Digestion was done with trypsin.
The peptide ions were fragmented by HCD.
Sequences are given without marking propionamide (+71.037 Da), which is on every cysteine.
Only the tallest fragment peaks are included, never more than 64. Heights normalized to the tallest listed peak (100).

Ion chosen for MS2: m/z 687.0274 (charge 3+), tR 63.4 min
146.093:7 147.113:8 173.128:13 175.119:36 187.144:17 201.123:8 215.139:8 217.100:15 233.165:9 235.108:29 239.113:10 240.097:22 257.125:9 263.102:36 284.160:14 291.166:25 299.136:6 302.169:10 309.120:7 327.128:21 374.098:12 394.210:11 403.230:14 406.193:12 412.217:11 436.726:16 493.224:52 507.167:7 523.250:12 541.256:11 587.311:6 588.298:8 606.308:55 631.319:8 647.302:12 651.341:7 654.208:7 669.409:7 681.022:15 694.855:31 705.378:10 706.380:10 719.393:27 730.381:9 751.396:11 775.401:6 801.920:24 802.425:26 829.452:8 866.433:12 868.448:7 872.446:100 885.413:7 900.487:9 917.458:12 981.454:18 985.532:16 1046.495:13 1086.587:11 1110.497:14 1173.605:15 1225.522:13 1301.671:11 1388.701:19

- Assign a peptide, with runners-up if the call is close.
  QQSITISGASTLPKEDVER
Chance of being right: 99%
Alternatives: none

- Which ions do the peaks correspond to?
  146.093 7 n/a
147.113 8 n/a
173.128 13 internal-SI-CO
175.119 36 y1
187.144 17 internal-IT-CO
201.123 8 internal-SI
215.139 8 internal-IT
217.100 15 n/a
233.165 9 n/a
235.108 29 n/a
239.113 10 b2-H2O
240.097 22 b2-NH3
257.125 9 b2
263.102 36 n/a
284.160 14 internal-SIT-H2O
291.166 25 n/a
299.136 6 n/a
302.169 10 internal-SIT
309.120 7 n/a
327.128 21 b3-NH3
374.098 12 n/a
394.210 11 n/a
403.230 14 y3
406.193 12 n/a
412.217 11 n/a
436.726 16 y7++
493.224 52 n/a
507.167 7 n/a
523.250 12 n/a
541.256 11 b5-NH3
587.311 6 y10++
588.298 8 n/a
606.308 55 n/a
631.319 8 n/a
647.302 12 y5
651.341 7 y12++
654.208 7 n/a
669.409 7 n/a
681.022 15 precursor-H2O+++
694.855 31 y13++
705.378 10 n/a
706.380 10 n/a
719.393 27 n/a
730.381 9 n/a
751.396 11 y14++
775.401 6 y6
801.920 24 y15++
802.425 26 y15++ 13C
829.452 8 n/a
866.433 12 n/a
868.448 7 b9-H2O
872.446 100 y7
885.413 7 n/a
900.487 9 n/a
917.458 12 n/a
981.454 18 n/a
985.532 16 y8
1046.495 13 n/a
1086.587 11 y9
1110.497 14 n/a
1173.605 15 y10
1225.522 13 n/a
1301.671 11 y12
1388.701 19 y13

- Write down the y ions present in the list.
  y1, y3, y5, y6, y7, y8, y9, y10, y12, y13, y14 and y15.